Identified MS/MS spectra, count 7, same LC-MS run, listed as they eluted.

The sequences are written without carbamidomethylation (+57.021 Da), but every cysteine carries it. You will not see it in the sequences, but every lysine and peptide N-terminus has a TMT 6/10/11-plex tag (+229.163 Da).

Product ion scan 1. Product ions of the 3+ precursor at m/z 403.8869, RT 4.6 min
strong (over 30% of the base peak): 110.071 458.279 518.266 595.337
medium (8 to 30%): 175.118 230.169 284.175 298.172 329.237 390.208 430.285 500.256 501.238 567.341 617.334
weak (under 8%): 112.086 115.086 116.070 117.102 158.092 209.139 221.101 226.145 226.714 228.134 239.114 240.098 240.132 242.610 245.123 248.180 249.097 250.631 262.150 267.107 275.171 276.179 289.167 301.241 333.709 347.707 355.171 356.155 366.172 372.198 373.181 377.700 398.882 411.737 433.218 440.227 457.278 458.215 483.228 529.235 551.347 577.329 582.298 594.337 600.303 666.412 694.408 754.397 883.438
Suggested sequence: VEHVDHSR as its M+2 isotope, probability 0.90
Ions assigned:
- 110.071: H immonium
- 112.086: R-NH3 immonium
- 158.092: y1-NH3+
- 175.118: y1+
- 230.169: intact tag
- 239.114: internal EH-CO
- 245.123: y2-NH3+
- 249.097: internal EH-H2O
- 262.150: y2+
- 267.107: internal EH
- 289.167: b3-H2O++
- 298.172: b3++
- 301.241: a1+
- 329.237: b1+
- 347.707: b4++
- 366.172: internal EHV
- 430.285: a2+
- 458.279: b2+
- 567.341: a3+
- 577.329: b3-H2O+
- 595.337: b3+
- 666.412: a4+
- 694.408: b4+

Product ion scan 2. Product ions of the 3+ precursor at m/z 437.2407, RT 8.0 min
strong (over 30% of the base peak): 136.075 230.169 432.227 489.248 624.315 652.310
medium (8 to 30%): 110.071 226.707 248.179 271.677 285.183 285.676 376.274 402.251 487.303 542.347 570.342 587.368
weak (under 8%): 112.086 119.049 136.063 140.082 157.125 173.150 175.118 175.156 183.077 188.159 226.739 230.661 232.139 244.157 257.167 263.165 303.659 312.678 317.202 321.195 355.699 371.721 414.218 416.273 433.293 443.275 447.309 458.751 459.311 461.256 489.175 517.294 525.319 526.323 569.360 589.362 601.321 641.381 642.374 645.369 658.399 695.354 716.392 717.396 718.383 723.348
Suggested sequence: SDGYAQT[-18.0106]K, probability 0.90
Ions assigned:
- 136.075: Y immonium
- 230.169: intact tag
- 285.183: y3-H2O++
- 285.676: y3-NH3++
- 317.202: b1+
- 321.195: y4-NH3++
- 376.274: y1+
- 414.218: b2-H2O+
- 432.227: b2+
- 459.311: y2+
- 461.256: a3+
- 489.248: b3+
- 569.360: y3-H2O+
- 570.342: y3-NH3+
- 587.368: y3+
- 624.315: a4+
- 641.381: y4-NH3+
- 652.310: b4+
- 658.399: y4+
- 695.354: a5+
- 723.348: b5+

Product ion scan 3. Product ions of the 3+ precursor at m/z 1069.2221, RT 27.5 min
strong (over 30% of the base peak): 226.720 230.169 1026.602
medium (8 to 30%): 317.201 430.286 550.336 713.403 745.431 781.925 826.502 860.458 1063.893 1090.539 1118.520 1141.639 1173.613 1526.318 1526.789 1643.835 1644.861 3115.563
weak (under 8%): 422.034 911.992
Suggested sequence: SLSIDDEESKPGSSSSN[+0.9840]SLLYSSK, probability 0.90
Ions assigned:
- 230.169: intact tag
- 317.201: b1+
- 430.286: b2+
- 550.336: y3+
- 713.403: y4+
- 745.431: b5+
- 781.925: b10++
- 826.502: y5+
- 860.458: b6+
- 1026.602: y7+
- 1090.539: b17++
- 1141.639: y8+
- 1173.613: y18++
- 1643.835: y14+
- 1644.861: y14+ 13C

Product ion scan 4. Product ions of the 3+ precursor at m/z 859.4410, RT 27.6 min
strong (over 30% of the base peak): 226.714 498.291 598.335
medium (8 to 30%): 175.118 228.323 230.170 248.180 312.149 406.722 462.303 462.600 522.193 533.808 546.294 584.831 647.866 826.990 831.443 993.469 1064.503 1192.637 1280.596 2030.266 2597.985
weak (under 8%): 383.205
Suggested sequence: RNPLGLDAEVSEAGENFSVGQR as its M+2 isotope, probability 0.90
Ions assigned:
- 175.118: y1+
- 230.170: intact tag
- 498.291: b7++
- 533.808: b8++
- 546.294: y5+
- 598.335: b9++
- 647.866: b10++
- 993.469: y9+
- 1064.503: y10+
- 1280.596: y12+

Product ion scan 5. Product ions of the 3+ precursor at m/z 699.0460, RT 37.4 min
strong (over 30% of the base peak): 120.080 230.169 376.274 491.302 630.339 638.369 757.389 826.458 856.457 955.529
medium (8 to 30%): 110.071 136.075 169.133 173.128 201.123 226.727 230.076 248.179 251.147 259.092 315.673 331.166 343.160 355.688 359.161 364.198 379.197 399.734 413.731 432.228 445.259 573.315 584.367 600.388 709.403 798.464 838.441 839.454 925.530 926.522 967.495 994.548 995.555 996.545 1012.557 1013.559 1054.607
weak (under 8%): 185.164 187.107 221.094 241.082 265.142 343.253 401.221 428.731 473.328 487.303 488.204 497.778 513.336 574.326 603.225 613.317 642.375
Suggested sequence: SQQGPVVSIEEAFDK as its M+3 isotope, probability 0.99
Ions assigned:
- 120.080: F immonium
- 230.169: intact tag
- 376.274: y1+
- 445.259: b2+
- 491.302: y2+
- 573.315: b3+
- 574.326: b3+ 13C
- 613.317: b4-NH3+
- 630.339: b4+
- 638.369: y3+
- 709.403: y4+
- 798.464: a6+
- 826.458: b6+
- 838.441: y5+
- 839.454: y5+ 13C
- 925.530: b7+
- 926.522: b7+ 13C
- 967.495: y6+
- 994.548: b8-H2O+
- 995.555: b8-H2O+ 13C
- 996.545: b8-H2O+ 13C2
- 1012.557: b8+
- 1013.559: b8+ 13C

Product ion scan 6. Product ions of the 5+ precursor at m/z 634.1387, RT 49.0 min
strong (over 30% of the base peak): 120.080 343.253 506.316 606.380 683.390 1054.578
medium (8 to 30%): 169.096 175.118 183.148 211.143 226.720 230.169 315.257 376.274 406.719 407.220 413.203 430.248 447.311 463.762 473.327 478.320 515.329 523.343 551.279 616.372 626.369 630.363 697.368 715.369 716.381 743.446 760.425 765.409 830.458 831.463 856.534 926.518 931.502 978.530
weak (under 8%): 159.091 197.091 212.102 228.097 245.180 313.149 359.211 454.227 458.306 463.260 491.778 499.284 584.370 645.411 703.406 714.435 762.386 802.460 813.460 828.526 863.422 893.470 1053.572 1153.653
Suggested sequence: EAPVGFTPPQLDPNTPSPIFAGSTGGLLR as its M+1 isotope, probability 0.95
Ions assigned:
- 120.080: F immonium
- 175.118: y1+
- 230.169: intact tag
- 313.149: internal PNT
- 359.211: b1+
- 430.248: b2+
- 454.227: internal PQLD
- 458.306: y4+
- 515.329: y5+
- 551.279: internal PPQLD
- 616.372: y6+
- 626.369: b4+
- 683.390: b5+
- 703.406: y7+
- 760.425: y8+
- 802.460: a6+
- 813.460: y9-H2O+
- 830.458: b6+
- 831.463: y9+
- 931.502: b7+
- 978.530: y10+

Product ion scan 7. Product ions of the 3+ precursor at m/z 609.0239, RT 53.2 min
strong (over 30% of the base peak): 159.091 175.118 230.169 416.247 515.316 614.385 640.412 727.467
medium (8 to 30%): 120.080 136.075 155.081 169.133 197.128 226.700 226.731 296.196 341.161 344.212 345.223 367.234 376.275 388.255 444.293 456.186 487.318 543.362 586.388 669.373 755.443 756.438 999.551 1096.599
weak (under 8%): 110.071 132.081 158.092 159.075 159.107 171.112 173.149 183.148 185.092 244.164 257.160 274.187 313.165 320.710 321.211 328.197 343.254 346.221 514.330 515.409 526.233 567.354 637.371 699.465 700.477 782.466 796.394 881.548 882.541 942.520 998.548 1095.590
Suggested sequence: WVVLPGWDPVVAVR as its M+3 isotope, probability 0.99
Ions assigned:
- 155.081: internal PG
- 158.092: y1-NH3+
- 159.091: W immonium
- 169.133: internal PV-CO
- 171.112: internal VA
- 175.118: y1+
- 197.128: internal PV
- 230.169: intact tag
- 257.160: y2-NH3+
- 274.187: y2+
- 296.196: internal PVV
- 320.710: y6++
- 321.211: y6++ 13C
- 328.197: y3-NH3+
- 341.161: internal PGW
- 345.223: y3+
- 346.221: y3+ 13C
- 367.234: internal VLPG
- 388.255: a1+
- 416.247: b1+
- 444.293: y4+
- 456.186: internal PGWD
- 487.318: a2+
- 515.316: b2+
- 543.362: y5+
- 586.388: a3+
- 614.385: b3+
- 640.412: y6+
- 699.465: a4+
- 700.477: a4+ 13C
- 727.467: b4+
- 755.443: y7+
- 756.438: y7+ 13C
- 881.548: b6+
- 882.541: b6+ 13C
- 998.548: y9+
- 999.551: y9+ 13C
- 1095.590: y10+
- 1096.599: y10+ 13C

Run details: Biological source: Arabidopsis thaliana. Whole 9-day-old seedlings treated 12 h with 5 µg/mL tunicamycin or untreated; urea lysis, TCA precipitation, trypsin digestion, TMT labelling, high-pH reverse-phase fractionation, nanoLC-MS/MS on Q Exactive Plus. Recorded for this sample: material: whole seedlings. Digest: trypsin. Precursors were fragmented using HCD.